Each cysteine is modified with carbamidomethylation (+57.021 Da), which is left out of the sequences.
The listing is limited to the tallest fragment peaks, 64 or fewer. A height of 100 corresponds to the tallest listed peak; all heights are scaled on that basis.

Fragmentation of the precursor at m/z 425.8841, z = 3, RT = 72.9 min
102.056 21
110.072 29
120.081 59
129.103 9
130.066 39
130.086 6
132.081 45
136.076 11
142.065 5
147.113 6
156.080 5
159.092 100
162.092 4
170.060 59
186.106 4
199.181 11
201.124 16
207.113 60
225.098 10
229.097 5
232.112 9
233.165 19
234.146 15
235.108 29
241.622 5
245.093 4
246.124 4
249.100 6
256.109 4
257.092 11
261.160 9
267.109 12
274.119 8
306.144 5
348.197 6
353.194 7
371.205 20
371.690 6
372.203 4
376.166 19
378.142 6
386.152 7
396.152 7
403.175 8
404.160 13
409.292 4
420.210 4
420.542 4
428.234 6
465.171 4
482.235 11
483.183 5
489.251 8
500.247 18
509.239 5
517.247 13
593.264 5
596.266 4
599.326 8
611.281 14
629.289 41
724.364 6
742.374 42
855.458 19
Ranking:
1) WSFLLEEHSK: 99%
Mods: none; Formula: C60H86N14O17; Explained intensity: 67%; Organism: Homo sapiens; Residues whose order the peaks leave open: W1-S2
Fragment annotation: {"102.056": "immonium E", "110.072": "immonium H", "120.081": "immonium F", "129.103": "y1-H2O+", "130.086": "y1-NH3+", "147.113": "y1+", "159.092": "immonium W", "186.106": "y3++", "207.113": "int. SF-CO", "225.098": "int. HS", "233.165": "int. FL-CO", "234.146": "y2+", "235.108": "int. SF", "241.622": "y4-H2O++", "246.124": "a2+", "249.100": "int. EH-H2O", "256.109": "b2-H2O+", "261.160": "int. FL", "267.109": "int. EH", "274.119": "b2+", "306.144": "y5-H2O++", "353.194": "y3-H2O+", "371.205": "y3+", "371.690": "y6++", "378.142": "int. EEH-H2O", "396.152": "int. EEH", "403.175": "b3-H2O+", "420.210": "precursor-NH3+++", "420.542": "precursor-NH3+++ isotope", "428.234": "y7++", "482.235": "y4-H2O+", "483.183": "int. EEHS", "500.247": "y4+", "509.239": "int. LEEH", "611.281": "y5-H2O+", "629.289": "y5+", "724.364": "y6-H2O+", "742.374": "y6+", "855.458": "y7+"}

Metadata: This one is from Homo sapiens. Sample details: treatment: SP1 motif DNA; method: label-free; digestion: trypsin and LysC. Cleavage enzyme: trypsin. Fragmentation method: HCD.